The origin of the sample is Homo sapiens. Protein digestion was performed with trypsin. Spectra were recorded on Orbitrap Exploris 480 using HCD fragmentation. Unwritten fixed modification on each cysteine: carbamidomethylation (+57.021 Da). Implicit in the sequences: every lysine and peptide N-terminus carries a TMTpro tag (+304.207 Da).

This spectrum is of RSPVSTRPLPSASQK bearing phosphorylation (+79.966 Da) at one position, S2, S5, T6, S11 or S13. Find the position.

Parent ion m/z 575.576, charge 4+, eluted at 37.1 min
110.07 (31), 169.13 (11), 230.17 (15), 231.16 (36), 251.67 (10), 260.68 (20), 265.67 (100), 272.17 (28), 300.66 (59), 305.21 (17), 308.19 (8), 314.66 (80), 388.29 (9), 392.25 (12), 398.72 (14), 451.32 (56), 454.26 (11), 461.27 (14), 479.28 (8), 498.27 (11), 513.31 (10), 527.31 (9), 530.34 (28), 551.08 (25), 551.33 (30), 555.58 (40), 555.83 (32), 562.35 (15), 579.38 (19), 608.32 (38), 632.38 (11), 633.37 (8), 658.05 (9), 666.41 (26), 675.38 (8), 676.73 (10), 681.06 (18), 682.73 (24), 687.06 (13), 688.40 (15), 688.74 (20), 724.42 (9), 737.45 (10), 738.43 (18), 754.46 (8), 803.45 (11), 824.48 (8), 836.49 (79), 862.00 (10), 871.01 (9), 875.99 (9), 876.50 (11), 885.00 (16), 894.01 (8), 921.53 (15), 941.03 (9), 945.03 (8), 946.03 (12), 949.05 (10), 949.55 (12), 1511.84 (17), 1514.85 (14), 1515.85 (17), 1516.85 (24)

S2, not S5, is consistent with b2(2+) at 314.66, y11(2+) at 738.43 and y13(2+) at 836.49. Checked against b2(2+) at 314.66, y11(2+) at 738.43 and y13(2+) at 836.49: S2 fits, no fit for T6. Localization to S2 is in line with b2(2+) at 314.66, y11(2+) at 738.43 and y13(2+) at 836.49; localization to S11 is not. The modification is located at S2, i.e. RS[+79.9663]PVSTRPLPSASQK.

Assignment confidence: 99%
Fragment matches: y1 451.32; y2 579.38; y3 666.41; y4 737.45; y5 824.48; y6 921.53; y6(2+) 461.27; y11(2+) 738.43; y13(2+) 836.49; b1(2+) 231.16; b2(2+) 314.66; y2-NH3 562.35; y14-H3PO4(2+) 871.01; b2-H3PO4 530.34; b2-H3PO4(2+) 265.67; b14-H3PO4(2+) 875.99; p-H3PO4(4+) 551.08; whole tag 305.21; p-H3PO4(4+) isotope 551.33; b14-H3PO4(2+) isotope 876.50